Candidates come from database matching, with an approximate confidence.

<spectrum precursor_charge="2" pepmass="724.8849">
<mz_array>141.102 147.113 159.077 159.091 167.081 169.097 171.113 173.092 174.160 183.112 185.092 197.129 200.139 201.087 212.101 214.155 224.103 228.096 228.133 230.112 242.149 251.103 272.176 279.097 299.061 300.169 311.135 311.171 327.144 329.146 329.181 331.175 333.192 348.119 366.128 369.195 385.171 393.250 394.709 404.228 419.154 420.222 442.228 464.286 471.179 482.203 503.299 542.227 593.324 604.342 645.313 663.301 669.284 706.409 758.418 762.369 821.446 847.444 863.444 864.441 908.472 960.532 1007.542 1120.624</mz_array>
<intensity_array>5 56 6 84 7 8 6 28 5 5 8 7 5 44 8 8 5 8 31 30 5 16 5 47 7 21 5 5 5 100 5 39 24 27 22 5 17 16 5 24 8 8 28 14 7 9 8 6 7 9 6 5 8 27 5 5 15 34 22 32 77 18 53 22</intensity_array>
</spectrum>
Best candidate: AEQLVSN(+0.98)LEAFVK
Chance of being right: 0.99
Calculated mass: 1447.7559 Da | Error: -0.4 ppm | Organism: Caenorhabditis elegans | Observed mass: 1447.755 Da | Stretches of unproven order: A1-E2, F11-V12
Interpreted peaks: y(1) at 147.113 | a(2) at 173.092 | b(2) at 201.087 | internal-QL-CO at 214.155 | internal-QL at 242.149 | b(3)-H2O at 311.135 | b(3) at 329.146 | y(3) at 393.250 | b(4) at 442.228 | y(4) at 464.286 | y(5) at 593.324 | y(6) at 706.409 | y(7) at 821.446 | y(8) at 908.472 | y(9) at 1007.542 | y(10) at 1120.624

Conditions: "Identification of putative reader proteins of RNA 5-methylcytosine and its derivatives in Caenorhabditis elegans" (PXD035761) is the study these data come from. The material is from Caenorhabditis elegans. RNA pulldown study to find proteins that read 5-methylcytosine (m5C) and its oxidised derivatives (hm5C, hm5Cm, f5C) in C. elegans. Biotinylated RNA baits carrying modified cytosines in single-strand, double-strand and loop contexts were incubated with whole-worm lysates from gravid adults, with beads-only and unmodified-C baits as controls, in biological triplicate. Sample conditions: material: whole worm lysate, RNA bait pulldown; time: gravid adult; medium: NGM plates with E. coli HB101. Protein cleavage by trypsin. Source instrument: Q Exactive. Charge deconvolution was applied to those fragments whose charge was readable.